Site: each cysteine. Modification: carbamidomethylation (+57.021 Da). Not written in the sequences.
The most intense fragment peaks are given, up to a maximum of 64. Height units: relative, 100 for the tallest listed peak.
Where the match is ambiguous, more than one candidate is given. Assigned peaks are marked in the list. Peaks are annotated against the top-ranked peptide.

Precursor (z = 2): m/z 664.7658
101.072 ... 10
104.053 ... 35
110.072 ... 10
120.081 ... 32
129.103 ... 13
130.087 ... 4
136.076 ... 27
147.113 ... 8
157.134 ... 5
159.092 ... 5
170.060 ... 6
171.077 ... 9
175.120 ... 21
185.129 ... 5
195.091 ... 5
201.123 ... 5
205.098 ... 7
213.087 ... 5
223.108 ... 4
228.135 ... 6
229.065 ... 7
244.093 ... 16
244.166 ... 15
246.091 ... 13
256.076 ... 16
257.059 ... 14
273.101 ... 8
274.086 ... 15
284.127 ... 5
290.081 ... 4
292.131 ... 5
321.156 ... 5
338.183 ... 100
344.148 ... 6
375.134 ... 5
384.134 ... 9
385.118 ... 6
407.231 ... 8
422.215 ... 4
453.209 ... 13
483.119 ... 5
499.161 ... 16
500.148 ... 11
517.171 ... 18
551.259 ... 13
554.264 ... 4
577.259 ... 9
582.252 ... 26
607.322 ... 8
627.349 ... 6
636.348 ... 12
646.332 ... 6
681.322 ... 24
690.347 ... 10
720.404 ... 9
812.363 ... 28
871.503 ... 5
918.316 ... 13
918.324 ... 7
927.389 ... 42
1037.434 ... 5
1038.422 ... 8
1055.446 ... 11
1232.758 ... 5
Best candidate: not identified
Precursor neutral mass: 1327.517 Da

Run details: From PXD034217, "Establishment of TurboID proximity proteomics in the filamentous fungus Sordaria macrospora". The analysed material came from Sordaria macrospora. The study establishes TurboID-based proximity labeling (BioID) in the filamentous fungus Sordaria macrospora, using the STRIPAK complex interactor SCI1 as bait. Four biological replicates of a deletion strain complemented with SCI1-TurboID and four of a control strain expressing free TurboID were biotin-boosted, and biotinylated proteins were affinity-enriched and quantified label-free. Enzymatic digestion was performed using trypsin. Acquisition instrument: Q Exactive HF. Peaks come from MaxQuant's processed lists, in which most multiply charged fragments are given as 1+.